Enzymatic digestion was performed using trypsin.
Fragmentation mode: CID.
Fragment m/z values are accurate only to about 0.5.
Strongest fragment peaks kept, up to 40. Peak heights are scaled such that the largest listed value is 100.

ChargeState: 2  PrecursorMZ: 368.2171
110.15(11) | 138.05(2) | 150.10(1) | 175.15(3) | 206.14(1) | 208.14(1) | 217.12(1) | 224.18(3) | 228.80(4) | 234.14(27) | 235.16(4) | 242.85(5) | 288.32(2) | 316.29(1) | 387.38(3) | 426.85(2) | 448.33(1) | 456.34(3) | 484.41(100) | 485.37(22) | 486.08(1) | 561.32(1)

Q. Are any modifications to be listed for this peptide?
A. No, none.

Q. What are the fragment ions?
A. y1 at 175.15 | y2 at 288.32 | y3 at 387.38 | y4 at 484.41 | y4^2+ at 242.85 | b5 at 448.33 | b3-H2O at 234.14 | a3 at 224.18 | imm(H) at 110.15 | y4 13C at 485.37

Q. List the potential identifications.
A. GGHPVIR (0.98)

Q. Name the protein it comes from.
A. Leucine--tRNA ligase (leuS, Q6MQU3, Bdellovibrio bacteriovorus), residues 178 to 184.

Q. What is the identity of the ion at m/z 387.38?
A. At m/z 387.38: y3, corresponding to the last 3 residues (VIR), charge 1+.

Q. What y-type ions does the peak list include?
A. y1, y2, y3 and y4.